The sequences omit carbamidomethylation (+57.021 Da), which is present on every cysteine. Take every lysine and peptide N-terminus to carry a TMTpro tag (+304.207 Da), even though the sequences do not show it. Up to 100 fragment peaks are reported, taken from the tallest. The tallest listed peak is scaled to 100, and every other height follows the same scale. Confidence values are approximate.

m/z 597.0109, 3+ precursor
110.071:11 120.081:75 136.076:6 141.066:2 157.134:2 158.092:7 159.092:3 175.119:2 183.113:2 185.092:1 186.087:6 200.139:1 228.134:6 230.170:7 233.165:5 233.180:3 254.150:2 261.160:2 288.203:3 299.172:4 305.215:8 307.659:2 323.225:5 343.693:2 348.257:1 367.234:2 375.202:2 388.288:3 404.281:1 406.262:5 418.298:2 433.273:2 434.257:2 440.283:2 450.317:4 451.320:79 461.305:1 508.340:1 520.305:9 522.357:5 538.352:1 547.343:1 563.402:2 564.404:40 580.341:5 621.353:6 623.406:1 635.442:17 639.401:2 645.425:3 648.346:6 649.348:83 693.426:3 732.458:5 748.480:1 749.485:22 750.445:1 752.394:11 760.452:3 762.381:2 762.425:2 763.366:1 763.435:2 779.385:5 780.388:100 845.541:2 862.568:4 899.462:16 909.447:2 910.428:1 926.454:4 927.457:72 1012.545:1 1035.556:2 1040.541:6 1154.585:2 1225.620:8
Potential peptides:
1) TNEMFINAIK (99%)
Modified residues: only the fixed ones
Elemental formula: C68[13C]14H135N15[15N]4O22S
Monoisotopic mass: 1788.0101 Da
Cleavages seen: 9 of 9
Fragment annotation:
immonium F 120.081
internal-NA-CO 158.092
internal-NA 186.087
internal-IN-CO 200.139
internal-IN 228.134
internal-FI-CO 233.165
internal-FI 261.160
internal-INA 299.172
cleaved tag 305.215
internal-FIN 375.202
b1 406.262
y1 451.320
b2 520.305
y2 564.404
a3 621.353
y3 635.442
b3 649.348
y4-NH3 732.458
y4 749.485
a4 752.394
b4-H2O 762.381
b4-NH3 763.366
b4 780.388
y5-NH3 845.541
y5 862.568
a5 899.462
b5-H2O 909.447
b5-NH3 910.428
b5 927.457
a6 1012.545
b6 1040.541
b7 1154.585
b8 1225.620

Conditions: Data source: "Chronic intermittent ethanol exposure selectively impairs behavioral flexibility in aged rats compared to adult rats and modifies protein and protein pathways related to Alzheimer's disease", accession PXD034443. The sample was taken from Rattus norvegicus. Experimental condition: material: hippocampus; time: young adult (8 weeks old at start); tmt mix: ethanol gavage and water gavage rats; fraction: 9. Enzyme used for proteolysis: trypsin. For these measurements the instrument was Q Exactive HF.